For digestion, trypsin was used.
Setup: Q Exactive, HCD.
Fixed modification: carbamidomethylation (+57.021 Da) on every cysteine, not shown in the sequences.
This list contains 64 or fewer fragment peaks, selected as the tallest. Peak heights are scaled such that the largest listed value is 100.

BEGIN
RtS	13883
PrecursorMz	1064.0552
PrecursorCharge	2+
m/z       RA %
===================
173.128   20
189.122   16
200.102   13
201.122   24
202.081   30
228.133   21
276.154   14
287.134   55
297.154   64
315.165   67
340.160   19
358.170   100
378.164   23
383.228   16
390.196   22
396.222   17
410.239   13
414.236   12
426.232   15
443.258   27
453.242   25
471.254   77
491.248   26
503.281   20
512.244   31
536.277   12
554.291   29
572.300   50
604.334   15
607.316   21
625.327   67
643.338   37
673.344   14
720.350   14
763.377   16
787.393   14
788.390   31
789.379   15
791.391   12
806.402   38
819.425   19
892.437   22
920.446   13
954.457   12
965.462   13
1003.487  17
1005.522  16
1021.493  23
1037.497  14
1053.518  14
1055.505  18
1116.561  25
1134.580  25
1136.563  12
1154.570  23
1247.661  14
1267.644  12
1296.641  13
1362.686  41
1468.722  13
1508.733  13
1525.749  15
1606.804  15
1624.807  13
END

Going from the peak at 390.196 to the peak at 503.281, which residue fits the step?
Subtraction gives 113.085, which matches the residue mass of leucine or isoleucine (L/I) (113.084).

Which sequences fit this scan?
SAQALTAYNTLLDYVINSLG
Reliability: 99%

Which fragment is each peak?
173.128: SL-28 internal
189.122: y2
200.102: AQ internal
201.122: SL internal
202.081: NS internal
228.133: IN internal
276.154: y3
287.134: b3
297.154: INS-18 internal
315.165: INS internal
340.160: b4-18
358.170: b4
378.164: DYV internal
390.196: y4
414.236: QALT internal
443.258: a5
453.242: b5-18
471.254: b5
491.248: LDYV internal
503.281: y5
554.291: b6-18
572.300: b6
625.327: b7-18
643.338: b7
788.390: b8-18
789.379: b8-17
806.402: b8
920.446: b9
1003.487: b10-18
1021.493: b10
1116.561: b11-18
1134.580: b11
1247.661: b12
1362.686: b13
1508.733: b14-17
1525.749: b14
1606.804: b15-18
1624.807: b15

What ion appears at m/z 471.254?
m/z 471.254 is identified as b5, representing the first 5 residues (SAQAL), charge 1+.

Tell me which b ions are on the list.
b3, b4, b5, b6, b7, b8, b9, b10, b11, b12, b13, b14 and b15.